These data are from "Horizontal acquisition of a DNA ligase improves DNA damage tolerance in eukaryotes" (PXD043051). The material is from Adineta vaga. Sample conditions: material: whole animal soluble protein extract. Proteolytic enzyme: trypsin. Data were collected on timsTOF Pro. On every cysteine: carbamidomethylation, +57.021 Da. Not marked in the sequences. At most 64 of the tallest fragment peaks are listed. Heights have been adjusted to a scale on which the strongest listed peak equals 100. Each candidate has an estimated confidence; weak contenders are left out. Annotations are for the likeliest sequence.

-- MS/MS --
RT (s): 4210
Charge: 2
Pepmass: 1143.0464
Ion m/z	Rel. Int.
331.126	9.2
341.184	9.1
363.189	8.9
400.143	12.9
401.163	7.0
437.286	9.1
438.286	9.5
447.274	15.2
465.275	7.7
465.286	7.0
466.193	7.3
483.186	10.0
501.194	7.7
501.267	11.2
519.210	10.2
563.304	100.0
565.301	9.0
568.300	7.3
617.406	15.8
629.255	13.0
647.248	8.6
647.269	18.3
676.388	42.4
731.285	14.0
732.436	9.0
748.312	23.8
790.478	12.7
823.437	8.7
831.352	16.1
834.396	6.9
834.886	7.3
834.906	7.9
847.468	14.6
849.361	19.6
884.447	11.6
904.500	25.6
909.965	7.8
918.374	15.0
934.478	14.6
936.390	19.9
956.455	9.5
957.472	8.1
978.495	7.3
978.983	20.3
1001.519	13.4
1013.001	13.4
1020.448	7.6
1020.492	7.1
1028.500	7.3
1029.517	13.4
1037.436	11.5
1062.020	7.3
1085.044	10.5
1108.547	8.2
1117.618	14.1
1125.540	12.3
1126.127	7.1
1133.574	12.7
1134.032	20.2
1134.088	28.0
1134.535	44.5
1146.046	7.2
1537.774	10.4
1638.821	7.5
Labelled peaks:
363.19: y3 +TDK
563.30: y5 +SL
676.39: y6 +I
904.50: y8 +DL
1117.62: y10 +NV
1537.77: y14
1638.82: y15 +T
934.48: y17(2+) +TQ
1028.50: y19(2+) +TS
331.13: b3 +NDT
519.21: b5 +ST
647.27: b6 +Q
748.31: b7 +T
849.36: b8 +T
936.39: b9 +S
1037.44: b10 +T
400.14: b4-H2O
501.19: b5-H2O
629.26: b6-H2O
731.29: b7-NH3
831.35: b8-H2O
918.37: b9-H2O
1134.03: p-H2O(2+)
1134.54: p-NH3(2+)
Potential peptides:
- NDTSTQTTSTMNVDLISLTDK (prob. 0.99)
Modifications: none | Calculated mass: 2284.0740 Da | Error: +1.8 ppm | Matched intensity: 54% | Bonds covered: 14 of 20 | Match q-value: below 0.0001